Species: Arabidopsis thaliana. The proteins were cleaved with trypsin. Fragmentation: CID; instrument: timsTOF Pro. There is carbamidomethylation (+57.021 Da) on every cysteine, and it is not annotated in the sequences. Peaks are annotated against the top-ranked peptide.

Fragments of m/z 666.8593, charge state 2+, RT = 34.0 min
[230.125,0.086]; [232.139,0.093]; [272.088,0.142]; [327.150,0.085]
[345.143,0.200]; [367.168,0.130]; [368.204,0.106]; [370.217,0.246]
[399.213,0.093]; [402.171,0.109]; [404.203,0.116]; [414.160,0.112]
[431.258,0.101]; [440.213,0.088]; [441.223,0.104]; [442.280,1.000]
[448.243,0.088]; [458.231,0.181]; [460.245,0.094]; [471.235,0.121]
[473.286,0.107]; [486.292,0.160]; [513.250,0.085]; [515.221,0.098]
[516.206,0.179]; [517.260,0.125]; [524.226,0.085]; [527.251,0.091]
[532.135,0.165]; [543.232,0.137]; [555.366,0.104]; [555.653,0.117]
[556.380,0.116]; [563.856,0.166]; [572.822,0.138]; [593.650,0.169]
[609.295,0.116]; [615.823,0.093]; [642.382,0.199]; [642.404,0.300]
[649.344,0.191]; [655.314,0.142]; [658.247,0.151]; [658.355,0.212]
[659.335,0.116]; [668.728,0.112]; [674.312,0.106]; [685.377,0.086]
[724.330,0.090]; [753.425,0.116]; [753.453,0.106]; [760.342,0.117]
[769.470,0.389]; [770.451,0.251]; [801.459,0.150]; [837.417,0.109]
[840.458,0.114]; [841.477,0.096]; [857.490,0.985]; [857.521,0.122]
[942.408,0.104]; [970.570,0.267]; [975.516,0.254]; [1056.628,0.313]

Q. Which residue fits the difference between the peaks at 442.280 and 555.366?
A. Gap: 113.086 | Match: leucine or isoleucine (L/I) | Residue mass: 113.084

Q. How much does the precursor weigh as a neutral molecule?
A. M = (m/z − 1.00728) × 2 = 1331.704 Da.

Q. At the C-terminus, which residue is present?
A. That is arginine (R).

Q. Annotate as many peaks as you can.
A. 442.280 y4; 857.490 y8; 642.404 y6; 970.570 y9; 770.451 y7; 658.355 p-17^2; 345.143 b4-18; 458.231 b5-18; 572.822 y11^2; 760.342 b8-18; 753.425 y7-17; 840.458 y8-17; 674.312 b7-17; 555.366 y5; 232.139 y2

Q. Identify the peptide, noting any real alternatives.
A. TSSSISQSLPLGR
P(correct): 0.99

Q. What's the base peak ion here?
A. The ion observed at m/z 442.280 is y4. It represents the last 4 residues (PLGR), charge 1+.

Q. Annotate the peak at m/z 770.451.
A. Peak at m/z 770.451, assigned y7: the last 7 residues (QSLPLGR), charge 1+.

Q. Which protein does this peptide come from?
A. Autophagy-related protein 13a (ATG13A, Q9SCK0), residues 506 to 518 (shared; other genes: 4).

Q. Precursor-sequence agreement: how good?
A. m/z calculated: 666.8595. Resulting error: -0.3 ppm.